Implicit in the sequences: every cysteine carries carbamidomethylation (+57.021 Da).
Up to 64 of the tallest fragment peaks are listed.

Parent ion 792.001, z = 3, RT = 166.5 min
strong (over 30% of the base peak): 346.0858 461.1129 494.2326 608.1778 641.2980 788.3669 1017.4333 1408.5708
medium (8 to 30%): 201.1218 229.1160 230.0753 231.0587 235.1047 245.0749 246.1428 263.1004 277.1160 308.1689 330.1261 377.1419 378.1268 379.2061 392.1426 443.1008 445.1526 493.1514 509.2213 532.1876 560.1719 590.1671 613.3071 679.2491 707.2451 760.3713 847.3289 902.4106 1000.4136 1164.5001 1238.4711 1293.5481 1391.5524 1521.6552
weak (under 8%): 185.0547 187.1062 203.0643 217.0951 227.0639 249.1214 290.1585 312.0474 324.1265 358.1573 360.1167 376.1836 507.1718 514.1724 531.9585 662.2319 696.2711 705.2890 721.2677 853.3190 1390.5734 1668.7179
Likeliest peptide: AVHADFFNDFEDLFDDDDVQ, probability 99%
Modified residues: none | Matched intensity: 81% | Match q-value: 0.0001 | Measured neutral mass: 2372.981 Da | Order not fixed by the main ion series: A1-H3, V19-Q20
Fragment ions: 203.0643 is internal DD-CO, 227.0639 is internal ED-H2O, 229.1160 is y2-NH3, 230.0753 is internal ND, 231.0587 is internal DD, 235.1047 is internal DF-CO, 245.0749 is internal ED, 246.1428 is y2, 249.1214 is internal FE-CO, 263.1004 is internal DF, 277.1160 is internal FE, 290.1585 is b3-H2O, 308.1689 is b3, 324.1265 is internal HAD, 330.1261 is internal DDV, 346.0858 is internal DDD, 358.1573 is internal EDL, 376.1836 is internal DLF, 377.1419 is internal FND, 378.1268 is internal FDD, 379.2061 is b4, 392.1426 is internal DFE, 445.1526 is internal DDDV, 461.1129 is internal DDDD, 493.1514 is internal FDDD, 494.2326 is b5, 507.1718 is internal DFED, 509.2213 is b9²⁺, 613.3071 is a6, 641.2980 is b6, 696.2711 is b12-NH3²⁺, 760.3713 is a7, 788.3669 is b7, 853.3190 is y7, 902.4106 is b8, 1000.4136 is b9-NH3, 1017.4333 is b9, 1164.5001 is b10, 1293.5481 is b11, 1390.5734 is b12-H2O, 1391.5524 is b12-NH3, 1408.5708 is b12, 1521.6552 is b13, 1668.7179 is b14

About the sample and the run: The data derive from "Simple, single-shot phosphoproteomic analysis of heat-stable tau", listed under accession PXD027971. Species listed for the study: Macaca mulatta and Rattus norvegicus. The protein sample was treated with trypsin for digestion. Run on Q Exactive.